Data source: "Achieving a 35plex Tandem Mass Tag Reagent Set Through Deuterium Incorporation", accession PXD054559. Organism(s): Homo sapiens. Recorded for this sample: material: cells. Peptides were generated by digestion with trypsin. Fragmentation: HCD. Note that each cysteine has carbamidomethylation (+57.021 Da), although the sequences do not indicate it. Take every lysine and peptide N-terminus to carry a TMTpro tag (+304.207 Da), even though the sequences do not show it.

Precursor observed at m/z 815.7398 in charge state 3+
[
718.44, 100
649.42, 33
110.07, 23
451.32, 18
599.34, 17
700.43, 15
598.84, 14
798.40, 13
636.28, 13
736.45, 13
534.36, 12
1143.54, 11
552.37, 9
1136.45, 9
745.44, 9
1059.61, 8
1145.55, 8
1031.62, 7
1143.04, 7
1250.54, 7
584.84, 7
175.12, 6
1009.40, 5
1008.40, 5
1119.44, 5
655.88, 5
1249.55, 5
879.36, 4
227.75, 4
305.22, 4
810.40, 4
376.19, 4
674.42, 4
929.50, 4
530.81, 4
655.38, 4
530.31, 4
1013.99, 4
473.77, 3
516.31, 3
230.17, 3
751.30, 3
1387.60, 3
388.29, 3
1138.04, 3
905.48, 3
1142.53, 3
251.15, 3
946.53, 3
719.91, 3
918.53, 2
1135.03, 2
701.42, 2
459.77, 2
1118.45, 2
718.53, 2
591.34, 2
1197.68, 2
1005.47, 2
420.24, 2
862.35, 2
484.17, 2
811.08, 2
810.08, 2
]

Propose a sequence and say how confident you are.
{"DRLEGAIHLQEQDMENSR": "very strong, 99%"}

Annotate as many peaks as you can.
- 110.07: imm(H)
- 175.12: y1
- 305.22: cleaved tag
- 376.19: y3
- 420.24: b1
- 473.77: b6(2+)
- 530.31: b7(2+)
- 530.81: b7(2+) isotope
- 598.84: b8(2+)
- 599.34: b8(2+) isotope
- 636.28: y5
- 655.38: b9(2+)
- 655.88: b9(2+) isotope
- 751.30: y6
- 879.36: y7
- 905.48: b13(2+)
- 918.53: a6
- 929.50: b6-NH3
- 946.53: b6
- 1008.40: y8
- 1009.40: y8 isotope
- 1031.62: a7
- 1059.61: b7
- 1118.45: y9-H2O
- 1119.44: y9-NH3
- 1136.45: y9
- 1249.55: y10
- 1250.54: y10 isotope